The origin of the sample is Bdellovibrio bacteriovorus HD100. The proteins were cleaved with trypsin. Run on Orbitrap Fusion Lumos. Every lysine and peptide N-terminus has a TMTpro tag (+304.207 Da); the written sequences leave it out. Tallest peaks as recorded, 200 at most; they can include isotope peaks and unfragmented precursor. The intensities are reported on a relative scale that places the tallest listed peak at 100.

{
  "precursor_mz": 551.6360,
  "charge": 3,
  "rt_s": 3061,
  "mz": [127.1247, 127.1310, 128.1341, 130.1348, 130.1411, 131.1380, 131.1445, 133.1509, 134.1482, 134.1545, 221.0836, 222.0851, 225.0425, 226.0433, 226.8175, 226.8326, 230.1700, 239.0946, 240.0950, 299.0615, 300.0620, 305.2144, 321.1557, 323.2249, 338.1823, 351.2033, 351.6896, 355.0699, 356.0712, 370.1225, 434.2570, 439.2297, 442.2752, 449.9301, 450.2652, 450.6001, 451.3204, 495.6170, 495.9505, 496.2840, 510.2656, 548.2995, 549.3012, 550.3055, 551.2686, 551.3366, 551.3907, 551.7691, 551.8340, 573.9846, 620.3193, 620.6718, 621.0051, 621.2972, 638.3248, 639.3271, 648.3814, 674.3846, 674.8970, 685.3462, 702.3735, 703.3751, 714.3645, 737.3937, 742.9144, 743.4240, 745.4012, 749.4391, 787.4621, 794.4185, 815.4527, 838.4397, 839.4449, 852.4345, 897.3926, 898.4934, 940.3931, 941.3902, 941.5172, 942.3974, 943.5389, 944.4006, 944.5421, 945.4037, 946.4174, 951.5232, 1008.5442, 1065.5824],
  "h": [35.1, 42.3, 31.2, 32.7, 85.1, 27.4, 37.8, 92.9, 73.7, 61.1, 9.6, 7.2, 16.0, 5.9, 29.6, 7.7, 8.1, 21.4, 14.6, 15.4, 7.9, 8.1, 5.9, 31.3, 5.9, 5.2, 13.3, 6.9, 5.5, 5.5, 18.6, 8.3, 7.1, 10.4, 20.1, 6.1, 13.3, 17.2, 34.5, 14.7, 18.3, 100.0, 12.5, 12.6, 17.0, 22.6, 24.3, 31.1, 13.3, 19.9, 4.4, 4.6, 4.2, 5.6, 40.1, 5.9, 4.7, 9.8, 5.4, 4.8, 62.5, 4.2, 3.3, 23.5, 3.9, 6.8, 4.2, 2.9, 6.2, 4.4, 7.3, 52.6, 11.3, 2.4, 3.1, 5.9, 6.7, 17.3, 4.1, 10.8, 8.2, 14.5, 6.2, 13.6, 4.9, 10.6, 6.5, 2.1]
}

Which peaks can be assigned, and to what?
338.1823,y2
439.2297,y3
510.2656,y4
638.3248,y5
737.3937,y6
838.4397,y7
951.5232,y8
1008.5442,y9
434.2570,b1
548.2995,b2
702.3735,b4
815.4527,b5
321.1557,y2-NH3
620.3193,y5-H2O
621.2972,y5-NH3
685.3462,b4-NH3
898.4934,b6-H2O
787.4621,a5
305.2144,cleaved tag
127.1247,reporter ion
127.1310,reporter ion
128.1341,reporter ion
130.1348,reporter ion
130.1411,reporter ion
131.1380,reporter ion
131.1445,reporter ion
133.1509,reporter ion
134.1482,reporter ion
134.1545,reporter ion
549.3012,b2+i
639.3271,y5+i
703.3751,b4+i
839.4449,y7+i

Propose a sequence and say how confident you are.
ENPGITVQATYR
How sure: confident, 99%

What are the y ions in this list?
y2, y3, y4, y5, y6, y7, y8 and y9.

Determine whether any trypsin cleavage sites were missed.
It has none.

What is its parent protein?
Maltose/maltodextrin transport permease homologue (malF, Q6MNM0), residues 47 to 58.

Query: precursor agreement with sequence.
By calculation the m/z is 551.6358, which means an error of +0.5 ppm.